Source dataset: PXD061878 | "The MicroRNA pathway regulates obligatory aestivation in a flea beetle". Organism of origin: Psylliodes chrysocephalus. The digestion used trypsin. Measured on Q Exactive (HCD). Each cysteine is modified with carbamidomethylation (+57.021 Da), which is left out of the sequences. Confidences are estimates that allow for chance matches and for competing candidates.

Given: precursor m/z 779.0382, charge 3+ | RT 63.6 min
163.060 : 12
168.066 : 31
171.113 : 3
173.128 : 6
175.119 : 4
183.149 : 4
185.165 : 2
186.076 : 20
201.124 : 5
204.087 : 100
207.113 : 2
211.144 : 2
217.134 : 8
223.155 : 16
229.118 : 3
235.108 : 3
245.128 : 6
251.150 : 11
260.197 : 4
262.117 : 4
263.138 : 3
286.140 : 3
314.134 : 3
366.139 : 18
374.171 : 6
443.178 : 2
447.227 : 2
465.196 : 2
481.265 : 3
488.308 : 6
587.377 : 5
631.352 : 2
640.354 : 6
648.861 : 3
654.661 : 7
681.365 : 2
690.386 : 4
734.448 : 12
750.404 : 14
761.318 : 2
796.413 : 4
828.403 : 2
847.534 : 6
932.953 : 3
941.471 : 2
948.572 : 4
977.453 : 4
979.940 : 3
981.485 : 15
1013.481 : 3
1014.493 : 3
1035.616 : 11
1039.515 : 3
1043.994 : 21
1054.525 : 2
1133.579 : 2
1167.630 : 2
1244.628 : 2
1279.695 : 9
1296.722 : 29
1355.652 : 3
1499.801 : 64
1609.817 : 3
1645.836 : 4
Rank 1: FN[+1038.3751]STLFVDIIK (90%)
Mods: an N-glycan of composition HexNAc2Hex3Fuc1 on N2; Elemental formula: C102H163N15O46; Calculated mass: 2334.0877 Da; Precursor error: +2.2 ppm; Backbone bonds with an ion: 7 of 10; From protein: Uncharacterized protein (PSYICH_LOCUS2365, A0A9P0CK82); Measured neutral mass: 2334.093 Da; Order not fixed by the main ion series: F1-N2, D8-I9, I10-K11
Matched peaks:
| m/z | ion |
|---|---|
| 168.066 | HexNAc-2H2O |
| 186.076 | HexNAc-H2O |
| 201.124 | internal DI-CO |
| 204.087 | HexNAc |
| 229.118 | internal DI |
| 260.197 | y2 |
| 262.117 | b2 |
| 366.139 | HexHexNAc |
| 488.308 | y4 |
| 587.377 | y5 |
| 648.861 | Y0++ |
| 734.448 | y6 |
| 750.404 | Y1++ |
| 847.534 | y7 |
| 932.953 | Y3++ |
| 948.572 | y8 |
| 1035.616 | y9 |
| 1133.579 | b10-NH3 |
| 1296.722 | Y0 |
| 1499.801 | Y1 |
| 1645.836 | Y1+Fuc |